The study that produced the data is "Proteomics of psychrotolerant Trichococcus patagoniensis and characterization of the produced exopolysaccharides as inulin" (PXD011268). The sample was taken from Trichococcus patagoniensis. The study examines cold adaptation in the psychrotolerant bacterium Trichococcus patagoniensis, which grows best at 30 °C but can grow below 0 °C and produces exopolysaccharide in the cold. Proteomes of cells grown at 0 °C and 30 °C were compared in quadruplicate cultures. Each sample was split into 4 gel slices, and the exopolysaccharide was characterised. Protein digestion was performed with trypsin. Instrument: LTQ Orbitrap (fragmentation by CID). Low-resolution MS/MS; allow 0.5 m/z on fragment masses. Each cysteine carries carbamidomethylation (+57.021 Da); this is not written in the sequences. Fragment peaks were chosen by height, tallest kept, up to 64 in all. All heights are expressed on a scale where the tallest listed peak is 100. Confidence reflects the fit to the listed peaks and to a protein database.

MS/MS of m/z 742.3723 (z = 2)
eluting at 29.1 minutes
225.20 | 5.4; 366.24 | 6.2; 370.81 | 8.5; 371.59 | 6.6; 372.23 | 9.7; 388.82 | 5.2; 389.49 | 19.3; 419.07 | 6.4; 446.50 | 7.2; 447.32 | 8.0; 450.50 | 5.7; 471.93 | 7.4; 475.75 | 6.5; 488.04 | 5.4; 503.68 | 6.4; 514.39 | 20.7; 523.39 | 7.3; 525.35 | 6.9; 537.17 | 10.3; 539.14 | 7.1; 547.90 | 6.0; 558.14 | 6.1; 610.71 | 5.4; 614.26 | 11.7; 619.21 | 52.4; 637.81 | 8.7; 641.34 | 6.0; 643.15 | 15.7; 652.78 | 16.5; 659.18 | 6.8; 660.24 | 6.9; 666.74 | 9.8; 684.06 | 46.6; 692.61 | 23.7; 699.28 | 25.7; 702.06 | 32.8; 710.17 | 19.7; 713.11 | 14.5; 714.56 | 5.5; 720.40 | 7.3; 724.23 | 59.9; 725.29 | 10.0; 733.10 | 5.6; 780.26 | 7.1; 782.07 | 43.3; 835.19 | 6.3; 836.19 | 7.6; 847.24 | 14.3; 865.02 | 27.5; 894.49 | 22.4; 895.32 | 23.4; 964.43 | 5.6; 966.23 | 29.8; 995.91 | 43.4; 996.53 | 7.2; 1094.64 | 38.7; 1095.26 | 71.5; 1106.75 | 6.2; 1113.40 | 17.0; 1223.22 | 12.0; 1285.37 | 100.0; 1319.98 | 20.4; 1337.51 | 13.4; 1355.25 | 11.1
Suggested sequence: VVGDM(+15.99)ALYMVQNK
How sure: high
Alternative assignments: nothing close
Elemental formula: C64H106N16O20S2 | Precursor mass error: +6.0 ppm | Matched intensity: 50% | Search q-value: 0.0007 | Protein: Pyruvate carboxylase (C8U37_10548, A0A2T5IMW3) | Residues: 876-888 | Species: Trichococcus patagoniensis | Measured neutral mass: 1482.730 Da | Order not fixed by the main ion series: G3-D4
Annotated peaks: y3 (388.82) | y4 (488.04) | y5 (619.21) | y6 (782.07) | y7 (895.32) | y8 (966.23) | y9 (1113.40) | y11 (1285.37) | y11++ (643.15) | y12++ (692.61) | b4 (370.81) | b7 (702.06) | b8 (865.02) | b10 (1095.26) | b11 (1223.22) | b12 (1337.51) | b7-H2O (684.06) | b8-H2O (847.24) | precursor-H2O++ (733.10)